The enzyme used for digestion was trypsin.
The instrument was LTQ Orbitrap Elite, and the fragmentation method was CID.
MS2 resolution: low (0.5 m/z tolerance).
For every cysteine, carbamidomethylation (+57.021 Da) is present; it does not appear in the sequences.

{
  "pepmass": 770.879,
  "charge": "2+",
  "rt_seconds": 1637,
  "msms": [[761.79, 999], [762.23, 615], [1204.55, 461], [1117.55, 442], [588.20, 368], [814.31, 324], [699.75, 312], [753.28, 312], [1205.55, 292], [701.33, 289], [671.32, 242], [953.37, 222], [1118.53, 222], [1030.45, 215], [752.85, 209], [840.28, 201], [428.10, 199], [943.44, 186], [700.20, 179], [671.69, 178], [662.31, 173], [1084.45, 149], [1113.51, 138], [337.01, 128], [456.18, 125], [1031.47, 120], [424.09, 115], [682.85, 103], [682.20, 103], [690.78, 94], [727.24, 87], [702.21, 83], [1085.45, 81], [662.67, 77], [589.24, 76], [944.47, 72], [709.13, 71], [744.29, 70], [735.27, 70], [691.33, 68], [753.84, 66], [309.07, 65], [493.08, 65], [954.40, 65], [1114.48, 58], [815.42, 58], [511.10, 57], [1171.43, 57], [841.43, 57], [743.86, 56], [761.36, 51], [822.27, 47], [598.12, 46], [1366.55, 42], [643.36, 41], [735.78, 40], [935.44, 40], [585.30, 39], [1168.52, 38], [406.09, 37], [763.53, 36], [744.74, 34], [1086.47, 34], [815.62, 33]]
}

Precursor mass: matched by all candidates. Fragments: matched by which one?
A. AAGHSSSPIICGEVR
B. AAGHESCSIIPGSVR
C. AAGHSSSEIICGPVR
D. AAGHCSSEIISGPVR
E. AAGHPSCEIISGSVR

The answer is C, AAGHSSSEIICGPVR. Ion matches (b and y): 12 for A, 6 for B, 21 for C, 9 for D and 8 for E.

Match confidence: very high, 99%
Annotated peaks: 761.79: precursor-H2O++; 1204.55: y11; 1117.55: y10; 588.20: y5; 814.31: y7; 699.75: y13++; 1205.55: y11 iso1; 701.33: y6; 671.32: y12++; 953.37: b10; 1118.53: y10 iso1; 1030.45: y9; 840.28: b9; 428.10: y4; 943.44: y8; 662.31: y12-H2O++; 1113.51: b11; 337.01: b4; 1031.47: y9 iso1; 424.09: b5; 690.78: y13-H2O++; 727.24: b8; 702.21: y6 iso1; 589.24: y5 iso1; 944.47: y8 iso1; 709.13: b8-H2O; 735.27: y14++; 309.07: a4; 493.08: b6-H2O; 954.40: b10 iso1; 1114.48: b11 iso1; 815.42: y7 iso1; 511.10: b6; 841.43: b9 iso1; 822.27: b9-H2O; 598.12: b7; 1366.55: b14; 935.44: b10-H2O; 406.09: b5-H2O